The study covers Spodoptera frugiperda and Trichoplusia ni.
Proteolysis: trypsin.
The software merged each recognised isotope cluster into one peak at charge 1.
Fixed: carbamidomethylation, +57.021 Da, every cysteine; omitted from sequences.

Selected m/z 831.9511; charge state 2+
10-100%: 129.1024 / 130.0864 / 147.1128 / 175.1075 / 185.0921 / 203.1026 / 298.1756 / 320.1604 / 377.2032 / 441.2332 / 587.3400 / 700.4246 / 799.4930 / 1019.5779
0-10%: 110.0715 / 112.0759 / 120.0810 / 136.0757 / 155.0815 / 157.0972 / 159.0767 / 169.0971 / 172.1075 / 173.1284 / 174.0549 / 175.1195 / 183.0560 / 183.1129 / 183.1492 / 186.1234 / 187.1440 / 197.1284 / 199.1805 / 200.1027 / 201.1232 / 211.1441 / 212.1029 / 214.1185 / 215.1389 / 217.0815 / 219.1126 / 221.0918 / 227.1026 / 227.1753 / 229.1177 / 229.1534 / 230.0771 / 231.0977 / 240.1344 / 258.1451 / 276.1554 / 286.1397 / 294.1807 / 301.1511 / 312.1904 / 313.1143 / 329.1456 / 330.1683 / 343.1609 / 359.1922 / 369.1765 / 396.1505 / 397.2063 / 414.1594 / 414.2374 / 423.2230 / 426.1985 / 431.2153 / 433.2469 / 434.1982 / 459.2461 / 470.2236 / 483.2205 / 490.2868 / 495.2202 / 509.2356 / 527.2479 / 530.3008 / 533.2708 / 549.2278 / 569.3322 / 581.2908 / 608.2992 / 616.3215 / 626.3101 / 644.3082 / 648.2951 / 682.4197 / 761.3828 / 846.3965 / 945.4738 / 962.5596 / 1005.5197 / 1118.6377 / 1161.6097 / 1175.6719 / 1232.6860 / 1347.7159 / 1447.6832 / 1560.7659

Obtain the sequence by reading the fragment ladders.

With m/z 831.9511 and charge 2+, the precursor has a neutral mass of 1661.888 Da.

From the C-terminus, the y series, with water plus one proton (19.018) as its origin:
y1 147.1128: +128.0950 = K
y2 276.1554: +129.0426 = E
y3 377.2032: +101.0478 = T
y4 490.2868: +113.0836 = L/I
y5 587.3400: +97.0532 = P
y6 700.4246: +113.0846 = L/I
y7 799.4930: +99.0684 = V
y8 962.5596: +163.0666 = Y
y9 1019.5779: +57.0183 = G
y10 1118.6377: +99.0598 = V
y11 1175.6719: +57.0342 = G
y12 1232.6860: +57.0141 = G
y13 1347.7159: +115.0299 = D
What remains between the final y ion and the whole peptide (MH+)? 315.18 = residues left unassigned

b ions read from the N-terminal end; the starting point is a proton (1.007):
b2 203.1026: +202.0953 = a gap consistent with A + M, or T + T
b4 431.2153: +228.1127 = a gap consistent with D + L/I, or E + V, or M + P

Given the precursor mass, the b ion at 203.1026 and the y ion at 1347.7159 break bonds that are 113.08 apart: L/I

That gives [202.0953 Da]LDGGVGYVLPLTEK; these steps do not settle the rest. L is written for L/I.

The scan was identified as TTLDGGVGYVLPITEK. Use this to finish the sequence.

202.0953: TT, 202.095 by calculation
Its calculated mass is 1661.888 Da, and the precursor gives 1661.888.

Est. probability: 99%
Interpreted peaks: [(129.1024, "y1-H2O+"), (130.0864, "y1-NH3+"), (136.0757, "Y immonium"), (147.1128, "y1+"), (157.0972, "internal GV"), (175.1075, "a2+"), (183.1492, "internal LP-CO"), (185.0921, "b2-H2O+"), (187.1440, "internal TL-CO"), (197.1284, "internal TL-H2O"), (201.1232, "internal LD-CO"), (203.1026, "b2+"), (211.1441, "internal LP"), (214.1185, "internal GGV"), (215.1389, "internal TL"), (221.0918, "internal GY"), (229.1177, "internal LD"), (230.0771, "internal DGG"), (231.0977, "internal TE"), (258.1451, "y2-H2O+"), (276.1554, "y2+"), (286.1397, "internal LDG"), (294.1807, "internal PIT-H2O"), (298.1756, "b3-H2O+"), (312.1904, "internal PIT"), (320.1604, "internal VGY"), (329.1456, "internal DGGV"), (330.1683, "internal TLD"), (343.1609, "internal LDGG"), (359.1922, "y3-H2O+"), (377.2032, "y3+"), (431.2153, "b4+"), (433.2469, "internal GYVL"), (441.2332, "internal PITE"), (470.2236, "b5-H2O+"), (490.2868, "y4+"), (527.2479, "b6-H2O+"), (569.3322, "y5-H2O+"), (587.3400, "y5+"), (626.3101, "b7-H2O+"), (682.4197, "y6-H2O+"), (700.4246, "y6+"), (799.4930, "y7+"), (846.3965, "b9-H2O+"), (945.4738, "b10-H2O+"), (962.5596, "y8+"), (1019.5779, "y9+"), (1118.6377, "y10+"), (1175.6719, "y11+"), (1232.6860, "y12+"), (1347.7159, "y13+")]